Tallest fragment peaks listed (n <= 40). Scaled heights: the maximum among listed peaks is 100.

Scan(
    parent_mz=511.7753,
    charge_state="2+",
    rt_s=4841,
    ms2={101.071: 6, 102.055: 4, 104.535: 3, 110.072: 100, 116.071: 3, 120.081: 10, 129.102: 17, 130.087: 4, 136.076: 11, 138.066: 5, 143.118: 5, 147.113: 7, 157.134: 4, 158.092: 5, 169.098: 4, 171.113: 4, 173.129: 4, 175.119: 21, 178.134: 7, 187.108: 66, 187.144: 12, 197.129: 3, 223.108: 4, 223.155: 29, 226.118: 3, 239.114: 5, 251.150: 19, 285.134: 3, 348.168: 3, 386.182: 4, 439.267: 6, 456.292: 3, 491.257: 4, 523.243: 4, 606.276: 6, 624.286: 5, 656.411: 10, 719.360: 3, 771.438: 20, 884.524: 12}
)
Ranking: {"HTFHTLVPA": "99%"}
Backbone bonds with an ion: 5 of 8; Taxon: Bordetella bronchiseptica
Interpreted peaks:
- immonium H, 110.072
- immonium F, 120.081
- y2-H2O, 169.098
- y2, 187.108
- int. VP, 197.129
- b2, 239.114
- int. FH, 285.134
- b3, 386.182
- b4, 523.243
- b5-H2O, 606.276
- b5, 624.286
- b6-H2O, 719.360

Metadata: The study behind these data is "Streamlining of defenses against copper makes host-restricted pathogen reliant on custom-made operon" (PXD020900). This sample is of Bordetella bronchiseptica origin. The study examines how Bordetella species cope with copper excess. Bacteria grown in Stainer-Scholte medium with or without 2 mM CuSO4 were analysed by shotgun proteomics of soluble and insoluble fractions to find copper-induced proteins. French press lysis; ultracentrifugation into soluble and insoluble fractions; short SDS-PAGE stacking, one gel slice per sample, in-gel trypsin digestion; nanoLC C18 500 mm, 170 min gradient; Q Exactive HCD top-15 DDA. Conditions of this sample: material: cells; medium: Stainer-Scholte medium. For digestion, trypsin was used. Tandem mass spectra were obtained on Q Exactive.